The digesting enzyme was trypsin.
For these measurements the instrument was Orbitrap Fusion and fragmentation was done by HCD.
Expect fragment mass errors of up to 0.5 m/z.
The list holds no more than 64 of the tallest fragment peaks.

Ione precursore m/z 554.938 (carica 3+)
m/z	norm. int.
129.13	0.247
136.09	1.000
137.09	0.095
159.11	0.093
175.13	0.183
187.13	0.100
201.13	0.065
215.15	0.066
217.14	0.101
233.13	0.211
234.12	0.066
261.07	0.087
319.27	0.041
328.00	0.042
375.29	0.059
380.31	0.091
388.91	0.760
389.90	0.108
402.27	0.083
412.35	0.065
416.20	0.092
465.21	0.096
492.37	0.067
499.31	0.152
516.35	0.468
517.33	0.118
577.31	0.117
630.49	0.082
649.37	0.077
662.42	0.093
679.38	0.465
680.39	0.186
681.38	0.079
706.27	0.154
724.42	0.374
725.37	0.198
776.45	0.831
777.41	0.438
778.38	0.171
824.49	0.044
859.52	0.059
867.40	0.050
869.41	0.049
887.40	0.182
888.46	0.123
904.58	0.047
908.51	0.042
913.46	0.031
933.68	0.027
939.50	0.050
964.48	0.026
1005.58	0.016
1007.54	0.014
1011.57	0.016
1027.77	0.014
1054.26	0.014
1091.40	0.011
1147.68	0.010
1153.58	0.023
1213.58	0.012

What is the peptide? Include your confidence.
#1 KMTFSEYPYNNLR	99%

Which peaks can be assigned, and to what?
y1 +R = 175.13, y3 +NL = 402.27, y4 +N = 516.35, y5 +Y = 679.38, y6 +P = 776.45, y6++ = 388.91, y7 +Y = 939.50, b6 = 724.42, b7 +Y = 887.40, b9 +PY = 1147.68, y4-NH3 = 499.31, y5-NH3 = 662.42, b5-H2O = 577.31, b6-H2O = 706.27, b7-H2O = 869.41, imm Y = 136.09, y4 iso1 = 517.33, y5 iso1 = 680.39, b6 iso1 = 725.37, y6 iso1 = 777.41, b7 iso1 = 888.46

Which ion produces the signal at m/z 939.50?
m/z 939.50 corresponds to y7, i.e. the last 7 residues (YPYNNLR), charge 1+.